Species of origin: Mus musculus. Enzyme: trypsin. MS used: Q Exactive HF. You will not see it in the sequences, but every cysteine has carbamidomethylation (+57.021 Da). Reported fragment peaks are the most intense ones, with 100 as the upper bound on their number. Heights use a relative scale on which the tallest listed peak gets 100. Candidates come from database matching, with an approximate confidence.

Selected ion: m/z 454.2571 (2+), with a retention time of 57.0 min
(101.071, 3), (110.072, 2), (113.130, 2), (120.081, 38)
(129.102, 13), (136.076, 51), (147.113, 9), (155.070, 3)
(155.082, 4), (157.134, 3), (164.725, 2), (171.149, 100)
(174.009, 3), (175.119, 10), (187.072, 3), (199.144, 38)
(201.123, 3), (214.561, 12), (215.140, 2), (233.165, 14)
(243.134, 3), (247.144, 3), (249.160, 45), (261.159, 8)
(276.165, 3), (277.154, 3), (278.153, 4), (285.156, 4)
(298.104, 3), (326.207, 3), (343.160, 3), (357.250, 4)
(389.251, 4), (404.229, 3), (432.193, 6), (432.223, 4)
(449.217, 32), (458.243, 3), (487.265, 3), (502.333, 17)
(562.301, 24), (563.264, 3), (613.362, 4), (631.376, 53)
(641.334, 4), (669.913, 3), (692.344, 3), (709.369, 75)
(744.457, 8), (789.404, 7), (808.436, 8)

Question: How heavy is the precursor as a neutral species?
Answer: Neutral mass = 2 × (m/z − 1.00728) = 906.500 Da.

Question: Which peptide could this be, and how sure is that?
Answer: {"VVFLGNMK": "99%"}

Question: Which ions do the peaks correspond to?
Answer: [(120.081, "immonium F"), (129.102, "y1-H2O"), (147.113, "y1"), (171.149, "a2"), (199.144, "b2"), (233.165, "FL-CO internal"), (247.144, "VF internal"), (261.159, "FL internal"), (278.153, "y2"), (285.156, "LGN internal"), (432.193, "y4-NH3"), (432.223, "FLGN internal"), (449.217, "y4"), (562.301, "y5"), (692.344, "y6-NH3"), (709.369, "y6"), (808.436, "y7")]

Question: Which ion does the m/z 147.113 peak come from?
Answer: The annotation at m/z 147.113 is y1, which stands for the last residue (K), charge 1+.

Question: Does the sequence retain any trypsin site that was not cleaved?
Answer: Zero.

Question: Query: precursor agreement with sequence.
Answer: Referenced to the computed m/z of 454.2571, the error is -0.1 ppm.

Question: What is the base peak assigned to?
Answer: m/z 171.149: a2, the first 2 residues (VV), charge 1+, minus CO.